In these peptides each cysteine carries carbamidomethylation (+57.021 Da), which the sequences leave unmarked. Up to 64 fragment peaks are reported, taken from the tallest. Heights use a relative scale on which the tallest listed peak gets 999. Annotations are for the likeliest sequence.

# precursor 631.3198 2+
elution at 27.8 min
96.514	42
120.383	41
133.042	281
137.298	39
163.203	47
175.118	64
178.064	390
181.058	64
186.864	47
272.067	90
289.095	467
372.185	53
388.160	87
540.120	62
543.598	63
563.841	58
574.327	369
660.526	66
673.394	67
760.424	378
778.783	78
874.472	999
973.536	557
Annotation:
m/z 133.042: a1
m/z 175.118: y1
m/z 272.067: b2-NH3
m/z 289.095: b2
m/z 372.185: internal NSVA
m/z 388.160: b3
m/z 574.327: y5
m/z 673.394: y6
m/z 760.424: y7
m/z 874.472: y8
m/z 973.536: y9
ID: CQVNSVASQIR
Match confidence: very strong, 99%
Alternatives: nothing close
PTMs: only the fixed ones; Formula: C50H88N18O18S; Precursor mass error: +0.5 ppm; Intensity explained: 77%; Residues the ladder does not order: C1-Q2, A7-I10

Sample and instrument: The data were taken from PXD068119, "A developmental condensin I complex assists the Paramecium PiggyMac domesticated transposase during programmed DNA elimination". organism=Paramecium tetraurelia. The study asks how the Paramecium PiggyMac (Pgm) domesticated transposase and its PgmL partners are targeted during programmed DNA elimination. Proximity labelling proteomes of Pgm and PgmL4a revealed condensin I subunits, and immunoprecipitations of a developmental condensin tested its physical links to the cleavage machinery. Protein cleavage by trypsin. MS/MS acquired on timsTOF Pro 2.